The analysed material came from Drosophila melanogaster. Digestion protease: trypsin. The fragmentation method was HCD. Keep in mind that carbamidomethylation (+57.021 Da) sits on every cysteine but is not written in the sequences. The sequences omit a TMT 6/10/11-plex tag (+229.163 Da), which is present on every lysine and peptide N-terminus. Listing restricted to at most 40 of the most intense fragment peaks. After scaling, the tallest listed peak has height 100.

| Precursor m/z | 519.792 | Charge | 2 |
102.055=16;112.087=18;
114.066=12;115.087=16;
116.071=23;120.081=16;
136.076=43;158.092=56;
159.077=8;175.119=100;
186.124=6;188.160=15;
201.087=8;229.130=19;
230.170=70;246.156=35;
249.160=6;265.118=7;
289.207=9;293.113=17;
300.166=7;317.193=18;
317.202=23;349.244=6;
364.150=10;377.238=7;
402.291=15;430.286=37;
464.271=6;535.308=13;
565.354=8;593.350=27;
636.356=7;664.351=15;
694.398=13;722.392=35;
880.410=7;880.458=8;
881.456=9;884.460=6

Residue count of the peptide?
Residue count: 7.

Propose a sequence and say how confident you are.
* SIYEAAR | 95%

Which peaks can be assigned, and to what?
[(175.119, "y1"), (246.156, "y2"), (317.193, "y3"), (317.202, "b1"), (430.286, "b2"), (593.350, "b3"), (722.392, "b4"), (158.092, "y1-NH3"), (229.130, "y2-NH3"), (300.166, "y3-NH3"), (289.207, "a1"), (402.291, "a2"), (565.354, "a3"), (694.398, "a4"), (201.087, "internal EA"), (265.118, "internal YE-CO"), (293.113, "internal YE"), (364.150, "internal YEA"), (102.055, "imm(E)"), (112.087, "imm(R-NH3)"), (136.076, "imm(Y)"), (230.170, "whole tag")]

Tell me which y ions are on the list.
y1, y2 and y3.